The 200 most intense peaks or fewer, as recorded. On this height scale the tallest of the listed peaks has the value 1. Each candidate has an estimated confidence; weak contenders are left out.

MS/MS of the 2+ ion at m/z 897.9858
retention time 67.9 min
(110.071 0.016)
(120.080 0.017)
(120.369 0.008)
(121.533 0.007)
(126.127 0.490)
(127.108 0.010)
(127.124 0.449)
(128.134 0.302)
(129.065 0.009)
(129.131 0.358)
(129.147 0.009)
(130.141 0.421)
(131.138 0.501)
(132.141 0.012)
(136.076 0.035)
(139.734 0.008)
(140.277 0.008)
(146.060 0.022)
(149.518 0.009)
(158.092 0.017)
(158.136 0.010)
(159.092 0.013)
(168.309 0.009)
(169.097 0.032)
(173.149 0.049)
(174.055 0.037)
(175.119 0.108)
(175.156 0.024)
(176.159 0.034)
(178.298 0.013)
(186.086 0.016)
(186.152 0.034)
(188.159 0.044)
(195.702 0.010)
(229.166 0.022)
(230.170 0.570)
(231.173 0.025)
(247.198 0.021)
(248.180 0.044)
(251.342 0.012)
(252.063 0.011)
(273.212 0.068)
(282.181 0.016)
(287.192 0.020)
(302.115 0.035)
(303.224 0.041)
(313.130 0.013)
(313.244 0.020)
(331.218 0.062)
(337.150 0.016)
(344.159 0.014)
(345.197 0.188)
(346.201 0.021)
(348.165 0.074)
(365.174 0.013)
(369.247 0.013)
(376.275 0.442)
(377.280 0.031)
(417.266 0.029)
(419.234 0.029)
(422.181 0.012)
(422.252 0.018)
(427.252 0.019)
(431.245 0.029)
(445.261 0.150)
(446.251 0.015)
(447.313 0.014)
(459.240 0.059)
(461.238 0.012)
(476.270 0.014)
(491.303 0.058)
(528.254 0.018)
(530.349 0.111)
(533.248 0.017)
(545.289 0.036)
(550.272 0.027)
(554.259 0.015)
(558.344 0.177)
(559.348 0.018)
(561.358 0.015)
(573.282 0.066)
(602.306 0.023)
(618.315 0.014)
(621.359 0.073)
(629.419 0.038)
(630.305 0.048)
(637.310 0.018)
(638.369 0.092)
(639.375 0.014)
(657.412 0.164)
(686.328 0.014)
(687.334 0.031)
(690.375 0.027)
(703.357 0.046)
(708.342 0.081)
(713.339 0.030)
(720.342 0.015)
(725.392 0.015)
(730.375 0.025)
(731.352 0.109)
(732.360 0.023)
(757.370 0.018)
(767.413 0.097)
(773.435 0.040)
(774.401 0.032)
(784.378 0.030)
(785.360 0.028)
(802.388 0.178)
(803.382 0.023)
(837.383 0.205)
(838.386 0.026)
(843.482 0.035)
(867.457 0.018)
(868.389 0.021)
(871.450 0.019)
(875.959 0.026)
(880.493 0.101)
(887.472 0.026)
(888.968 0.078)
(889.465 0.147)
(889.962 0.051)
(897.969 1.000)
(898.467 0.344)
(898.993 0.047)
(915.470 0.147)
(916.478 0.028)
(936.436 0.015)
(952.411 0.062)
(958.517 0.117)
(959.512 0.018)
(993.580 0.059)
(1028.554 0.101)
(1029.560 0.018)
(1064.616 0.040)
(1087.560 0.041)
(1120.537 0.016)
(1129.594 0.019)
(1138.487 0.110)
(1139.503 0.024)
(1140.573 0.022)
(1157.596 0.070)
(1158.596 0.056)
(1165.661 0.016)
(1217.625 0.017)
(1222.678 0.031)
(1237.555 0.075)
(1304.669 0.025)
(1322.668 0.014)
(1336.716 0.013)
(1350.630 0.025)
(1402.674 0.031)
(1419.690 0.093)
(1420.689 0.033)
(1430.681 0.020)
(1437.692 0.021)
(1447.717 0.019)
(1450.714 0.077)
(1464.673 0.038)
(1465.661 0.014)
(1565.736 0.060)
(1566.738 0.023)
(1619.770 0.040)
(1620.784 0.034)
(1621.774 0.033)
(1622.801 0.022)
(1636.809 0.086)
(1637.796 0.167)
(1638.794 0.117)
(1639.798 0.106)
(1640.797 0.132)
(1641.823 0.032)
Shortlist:
#1 [TMT6plex]-DNNGTALLEFDK[TMT6plex] - 99%
Mass error: +0.3 ppm | Backbone bonds with an ion: 11 of 11 | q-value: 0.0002 | Precursor neutral mass: 1793.957 Da | Order not shown by the fragments: none
Fragment assignments:
120.080 immonium F
126.127 tag reporter
127.124 tag reporter
128.134 tag reporter
129.131 tag reporter
130.141 tag reporter
131.138 tag reporter
132.141 tag reporter iso1
230.170 cleaved tag
231.173 cleaved tag iso1
345.197 b1
346.201 b1 iso1
376.275 y1
377.280 y1 iso1
427.252 ALLE internal
431.245 a2
459.240 b2
491.303 y2
545.289 a3
573.282 b3
602.306 a4
630.305 b4
638.369 y3
639.375 y3 iso1
703.357 a5
713.339 b5-H2O
731.352 b5
732.360 b5 iso1
767.413 y4
784.378 b6-H2O
785.360 b6-NH3
802.388 b6
880.493 y5
887.472 a7
889.465 prec-NH3++
889.962 prec-NH3++ iso1
915.470 b7
916.478 b7 iso1
993.580 y6
1028.554 b8
1029.560 b8 iso1
1064.616 y7
1140.573 b9-NH3
1157.596 b9
1158.596 b9 iso1
1165.661 y8
1222.678 y9
1304.669 b10
1336.716 y10
1402.674 b11-NH3
1419.690 b11
1420.689 b11 iso1

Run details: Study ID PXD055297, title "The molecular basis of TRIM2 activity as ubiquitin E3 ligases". Organisms in this study: Homo sapiens and Mus musculus. Conditions of this sample: method: TMT isobaric labelling, high pH reversed-phase fractionation, nanoLC-MS/MS DDA; fraction: fraction 10. Proteolytic enzyme: trypsin. MS/MS fragmentation: HCD.